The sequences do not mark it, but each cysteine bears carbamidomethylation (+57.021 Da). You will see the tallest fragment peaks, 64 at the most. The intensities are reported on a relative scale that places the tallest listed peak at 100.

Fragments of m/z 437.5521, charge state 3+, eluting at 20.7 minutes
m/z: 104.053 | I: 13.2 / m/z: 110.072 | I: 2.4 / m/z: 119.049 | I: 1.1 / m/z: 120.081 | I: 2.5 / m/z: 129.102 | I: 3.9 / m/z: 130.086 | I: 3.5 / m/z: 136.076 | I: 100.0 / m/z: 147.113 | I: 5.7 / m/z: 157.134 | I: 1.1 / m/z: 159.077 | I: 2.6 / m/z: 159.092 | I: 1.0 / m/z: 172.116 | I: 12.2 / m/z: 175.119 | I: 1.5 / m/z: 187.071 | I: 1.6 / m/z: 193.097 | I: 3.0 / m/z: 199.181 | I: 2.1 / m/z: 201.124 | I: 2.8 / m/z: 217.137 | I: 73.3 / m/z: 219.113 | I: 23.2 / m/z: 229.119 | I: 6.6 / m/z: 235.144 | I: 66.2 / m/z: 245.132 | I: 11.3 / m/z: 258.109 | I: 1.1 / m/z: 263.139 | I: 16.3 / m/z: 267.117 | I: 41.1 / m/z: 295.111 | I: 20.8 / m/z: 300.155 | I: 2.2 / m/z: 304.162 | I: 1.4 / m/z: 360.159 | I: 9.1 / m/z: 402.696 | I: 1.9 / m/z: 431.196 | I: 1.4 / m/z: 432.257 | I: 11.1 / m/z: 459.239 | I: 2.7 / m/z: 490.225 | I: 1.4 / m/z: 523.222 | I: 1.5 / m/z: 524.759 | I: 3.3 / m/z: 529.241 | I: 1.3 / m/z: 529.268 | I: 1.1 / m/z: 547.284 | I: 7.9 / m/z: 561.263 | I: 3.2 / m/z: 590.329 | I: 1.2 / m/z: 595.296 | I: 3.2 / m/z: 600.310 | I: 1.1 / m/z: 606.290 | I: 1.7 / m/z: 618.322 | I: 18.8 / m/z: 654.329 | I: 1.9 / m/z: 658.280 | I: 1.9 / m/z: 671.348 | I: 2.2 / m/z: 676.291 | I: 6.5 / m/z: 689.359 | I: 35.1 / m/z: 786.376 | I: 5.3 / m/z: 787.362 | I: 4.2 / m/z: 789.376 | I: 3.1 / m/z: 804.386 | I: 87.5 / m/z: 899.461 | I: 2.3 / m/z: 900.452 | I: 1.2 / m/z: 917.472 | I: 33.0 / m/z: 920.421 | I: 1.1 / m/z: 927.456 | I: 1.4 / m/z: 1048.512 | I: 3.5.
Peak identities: immonium M = 104.053 | y1-H2O+ = 129.102 | y1-NH3+ = 130.086 | immonium Y = 136.076 | y1+ = 147.113 | int. DA-CO = 159.077 | int. DA = 187.071 | int. ID-CO = 201.124 | int. ID = 229.119 | a2+ = 235.144 | b2-H2O+ = 245.132 | int. DAA = 258.109 | b2+ = 263.139 | int. YM-CO = 267.117 | int. YM = 295.111 | int. IDA = 300.155 | int. MID = 360.159 | y7++ = 402.696 | int. MIDA = 431.196 | y3+ = 432.257 | y8++ = 459.239 | int. YMID = 523.222 | y9++ = 524.759 | y4+ = 547.284 | y5-H2O+ = 600.310 | y10++ = 606.290 | y5+ = 618.322 | y6-H2O+ = 671.348 | y6+ = 689.359 | y7-H2O+ = 786.376 | y7-NH3+ = 787.362 | y7+ = 804.386 | y8-H2O+ = 899.461 | y8-NH3+ = 900.452 | y8+ = 917.472 | y9+ = 1048.512
What it could be: {"VYMIDAADREK": "high, 99%"}
Modifications: none; Elemental formula: C56H91N15O19S; Monoisotopic mass: 1309.6336 Da; Intensity explained: 78%; Cleavages seen: 9 of 10; Protein match: ADP-ribosylation factor-like protein 8B (ARL8B, Q9NVJ2); Protein positions: 93-103; Protein's organism: Homo sapiens

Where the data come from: Material from Homo sapiens was analysed. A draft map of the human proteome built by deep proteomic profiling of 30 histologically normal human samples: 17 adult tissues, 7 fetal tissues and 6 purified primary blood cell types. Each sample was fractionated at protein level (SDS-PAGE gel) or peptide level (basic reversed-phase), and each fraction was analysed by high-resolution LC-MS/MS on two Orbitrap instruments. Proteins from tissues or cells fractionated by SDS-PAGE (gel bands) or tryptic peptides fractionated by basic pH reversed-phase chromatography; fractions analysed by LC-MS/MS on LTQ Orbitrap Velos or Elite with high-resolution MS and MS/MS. Experimental condition: clinical group: histologically normal; time: adult; material: monocytes; extract: basic reversed-phase peptide fractionation; method: basic reversed-phase fractionation, LTQ Orbitrap Velos; fraction: 14. Fragmentation type: HCD.